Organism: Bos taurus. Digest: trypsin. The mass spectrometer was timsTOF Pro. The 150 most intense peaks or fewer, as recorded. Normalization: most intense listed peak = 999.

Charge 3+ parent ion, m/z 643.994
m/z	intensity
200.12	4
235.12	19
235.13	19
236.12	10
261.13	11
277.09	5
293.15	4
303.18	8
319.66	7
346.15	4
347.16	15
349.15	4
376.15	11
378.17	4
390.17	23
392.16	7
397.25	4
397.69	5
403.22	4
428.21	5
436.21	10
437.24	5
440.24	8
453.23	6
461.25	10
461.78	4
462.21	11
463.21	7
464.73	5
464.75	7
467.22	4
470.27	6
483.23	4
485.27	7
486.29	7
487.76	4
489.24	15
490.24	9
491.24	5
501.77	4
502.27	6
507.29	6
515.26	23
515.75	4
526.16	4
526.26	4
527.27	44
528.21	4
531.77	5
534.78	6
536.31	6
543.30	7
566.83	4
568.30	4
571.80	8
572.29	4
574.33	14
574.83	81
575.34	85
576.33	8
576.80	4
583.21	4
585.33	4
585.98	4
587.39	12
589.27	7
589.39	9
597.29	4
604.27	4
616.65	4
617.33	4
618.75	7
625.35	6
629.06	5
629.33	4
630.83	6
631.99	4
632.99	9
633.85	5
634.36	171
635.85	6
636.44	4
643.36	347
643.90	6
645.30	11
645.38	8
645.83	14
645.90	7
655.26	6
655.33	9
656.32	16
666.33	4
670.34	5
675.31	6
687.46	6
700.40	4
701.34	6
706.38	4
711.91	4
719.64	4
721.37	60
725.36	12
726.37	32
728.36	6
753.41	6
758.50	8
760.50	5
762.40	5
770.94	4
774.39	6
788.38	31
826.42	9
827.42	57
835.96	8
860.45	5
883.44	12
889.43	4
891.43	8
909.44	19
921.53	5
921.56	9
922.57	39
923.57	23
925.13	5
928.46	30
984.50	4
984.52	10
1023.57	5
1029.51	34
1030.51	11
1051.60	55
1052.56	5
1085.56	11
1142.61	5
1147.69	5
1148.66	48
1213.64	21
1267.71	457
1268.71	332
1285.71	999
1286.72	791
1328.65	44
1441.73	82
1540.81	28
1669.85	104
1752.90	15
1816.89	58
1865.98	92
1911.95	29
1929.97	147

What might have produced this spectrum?
#1 IM[+15.9949]EVIDAITTTAQSHQR - 99%

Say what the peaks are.
303.18 -> y2, 440.24 -> y3, 527.27 -> y4, 655.33 -> y5, 726.37 -> y6, 827.42 -> y7, 928.46 -> y8, 464.73 -> y8^2, 1029.51 -> y9, 515.26 -> y9^2, 571.80 -> y10^2, 1213.64 -> y11, 1328.65 -> y12, 1441.73 -> y13, 721.37 -> y13^2, 1540.81 -> y14, 1669.85 -> y15, 1816.89 -> y16, 261.13 -> b2, 390.17 -> b3, 489.24 -> b4, 788.38 -> b7, 319.66 -> y5-NH3^2, 656.32 -> y12-NH3^2, 762.40 -> y14-NH3^2, 826.42 -> y15-H2O^2, 883.44 -> b8-H2O, 984.52 -> b9-H2O, 1085.56 -> b10-H2O, 1929.97 -> parent, 376.15 -> internal M[+15.9949]EV, 490.24 -> b4+i, 1030.51 -> y9+i

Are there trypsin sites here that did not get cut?
No, none.

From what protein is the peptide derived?
ATP-dependent 6-phosphofructokinase, liver type (PFKL, A1A4J1), residues 185 to 201.

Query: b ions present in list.
b2, b3, b4 and b7.

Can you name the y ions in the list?
y2, y3, y4, y5, y6, y7, y8, y9, y10, y11, y12, y13, y14, y15 and y16.